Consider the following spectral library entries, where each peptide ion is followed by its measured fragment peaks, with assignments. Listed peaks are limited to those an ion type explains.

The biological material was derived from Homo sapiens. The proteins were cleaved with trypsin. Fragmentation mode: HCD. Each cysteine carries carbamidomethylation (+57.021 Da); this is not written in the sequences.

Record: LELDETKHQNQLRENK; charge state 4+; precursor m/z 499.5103
110.071|95 <H immonium>
129.102|343 <y1-H2O>
130.086|87 <y1-NH3>
147.112|202 <y1>
215.138|890 <a2>
243.133|387 <b2>
389.541|50 <y9^3+>
515.273|56 <y8^2+>
515.778|57 <y8^2+ isotope>
547.272|487 <y13^3+>
578.961|86 <b14^3+>
583.803|270 <y9^2+>
584.970|691 <y14^3+>
585.304|999 <y14^3+ isotope>
627.987|201 <y15^3+>
647.846|63 <y10^2+>
689.854|61 <y11-NH3^2+>
698.371|208 <y11^2+>
753.887|172 <y12-H2O^2+>
762.896|258 <y12^2+>
811.896|199 <y13-NH3^2+>
820.410|376 <y13^2+>
ID confidence: firm, 99%